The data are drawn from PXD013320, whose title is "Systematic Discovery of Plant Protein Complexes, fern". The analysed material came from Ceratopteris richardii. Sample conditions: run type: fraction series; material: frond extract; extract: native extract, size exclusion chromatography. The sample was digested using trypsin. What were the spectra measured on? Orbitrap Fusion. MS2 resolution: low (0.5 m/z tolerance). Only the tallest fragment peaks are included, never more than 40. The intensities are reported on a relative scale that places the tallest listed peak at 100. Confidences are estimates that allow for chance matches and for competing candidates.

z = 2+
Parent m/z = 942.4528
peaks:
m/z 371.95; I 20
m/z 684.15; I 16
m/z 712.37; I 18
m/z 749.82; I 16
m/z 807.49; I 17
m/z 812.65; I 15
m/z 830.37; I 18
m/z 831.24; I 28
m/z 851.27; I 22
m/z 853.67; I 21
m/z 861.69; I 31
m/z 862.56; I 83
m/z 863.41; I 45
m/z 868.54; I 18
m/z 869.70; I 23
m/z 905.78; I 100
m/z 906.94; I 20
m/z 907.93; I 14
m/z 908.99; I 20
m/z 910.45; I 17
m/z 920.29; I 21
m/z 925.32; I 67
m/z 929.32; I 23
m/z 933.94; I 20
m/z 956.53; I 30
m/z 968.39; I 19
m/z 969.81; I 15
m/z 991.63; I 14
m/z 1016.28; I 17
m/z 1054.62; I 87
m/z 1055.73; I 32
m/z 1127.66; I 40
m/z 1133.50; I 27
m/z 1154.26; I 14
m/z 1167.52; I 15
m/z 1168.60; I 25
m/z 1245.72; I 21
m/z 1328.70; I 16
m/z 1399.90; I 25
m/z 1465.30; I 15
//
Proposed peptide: GVDTIAC(cam)ISVNDAFVM(ox)R (prob. 0.90)
Calculated monoisotopic mass: 1882.8917 Da; Precursor mass error: -0.4 ppm; Matched intensity: 21%; Protein match: Glutaredoxin-dependent peroxiredoxin (KP509_10G056600, A0A8T2U292); Residues: 138-154; Protein's organism: Ceratopteris richardii; Measured neutral mass: 1882.891 Da
Assignments: y(9)+ 1054.62, y(9)+ M+1 1055.73, y(7)-NH3+ 851.27, b(12)+ 1245.72, b(8)+ 830.37, y(7)+ 868.54, b(10)+ 1016.28, y(10)+ 1167.52